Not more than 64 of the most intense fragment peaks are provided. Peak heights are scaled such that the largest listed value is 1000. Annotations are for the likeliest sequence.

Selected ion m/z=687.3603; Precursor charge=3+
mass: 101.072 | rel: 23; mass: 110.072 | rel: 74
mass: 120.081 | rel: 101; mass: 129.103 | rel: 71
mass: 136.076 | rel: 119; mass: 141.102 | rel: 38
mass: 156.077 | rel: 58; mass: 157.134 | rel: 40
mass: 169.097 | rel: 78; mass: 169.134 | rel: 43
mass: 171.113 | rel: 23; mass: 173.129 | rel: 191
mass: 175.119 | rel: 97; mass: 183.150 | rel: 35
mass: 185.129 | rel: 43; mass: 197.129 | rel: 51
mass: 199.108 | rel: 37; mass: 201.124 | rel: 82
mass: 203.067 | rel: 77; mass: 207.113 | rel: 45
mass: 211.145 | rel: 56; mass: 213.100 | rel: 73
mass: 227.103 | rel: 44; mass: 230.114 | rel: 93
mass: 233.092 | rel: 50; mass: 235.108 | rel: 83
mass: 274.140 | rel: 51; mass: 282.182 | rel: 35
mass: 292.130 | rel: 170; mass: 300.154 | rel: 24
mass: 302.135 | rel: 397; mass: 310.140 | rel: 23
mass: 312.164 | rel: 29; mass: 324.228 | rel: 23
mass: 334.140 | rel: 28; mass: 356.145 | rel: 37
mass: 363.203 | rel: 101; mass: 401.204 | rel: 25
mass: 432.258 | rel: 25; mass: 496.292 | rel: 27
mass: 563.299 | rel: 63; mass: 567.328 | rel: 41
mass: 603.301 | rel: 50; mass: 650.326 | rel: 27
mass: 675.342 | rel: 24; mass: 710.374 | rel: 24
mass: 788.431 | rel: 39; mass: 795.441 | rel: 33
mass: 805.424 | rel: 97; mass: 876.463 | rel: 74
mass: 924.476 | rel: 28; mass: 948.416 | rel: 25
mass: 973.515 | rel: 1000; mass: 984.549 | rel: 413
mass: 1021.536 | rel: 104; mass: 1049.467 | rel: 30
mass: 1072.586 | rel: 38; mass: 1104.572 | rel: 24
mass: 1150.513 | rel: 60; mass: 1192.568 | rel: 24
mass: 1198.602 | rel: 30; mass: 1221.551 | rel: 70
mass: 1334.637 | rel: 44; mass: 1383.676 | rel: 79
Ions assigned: immonium H at 110.072, immonium F at 120.081, a2 at 173.129, y1 at 175.119, b2 at 201.124, y5 at 603.301, y8 at 948.416, y9 at 1049.467, y10 at 1150.513, y11 at 1221.551, y12 at 1334.637
Candidate: TVLTTPLLATTTEDGFSHR
Chance of being right: 90%
Not ruled out: none
Modifications: none
Chemical formula: C90H146N24O31
Calculated mass: 2059.0586 Da
Precursor mass error: +0.2 ppm
Backbone bonds with an ion: 8 of 18
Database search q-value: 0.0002

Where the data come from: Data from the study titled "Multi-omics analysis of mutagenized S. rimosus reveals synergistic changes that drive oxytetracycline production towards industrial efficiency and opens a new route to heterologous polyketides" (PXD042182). The sample was prepared from Streptomyces rimosus subsp. rimosus. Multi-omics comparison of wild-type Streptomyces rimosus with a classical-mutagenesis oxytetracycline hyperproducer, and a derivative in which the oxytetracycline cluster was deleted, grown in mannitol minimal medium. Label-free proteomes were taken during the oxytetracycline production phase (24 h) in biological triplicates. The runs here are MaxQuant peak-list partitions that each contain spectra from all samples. Sample details: material: cells. The peptides come from proteins digested with trypsin. The mass spectrometer used for acquisition was Q Exactive HF. Peaks come from MaxQuant's processed lists, in which most multiply charged fragments are given as 1+.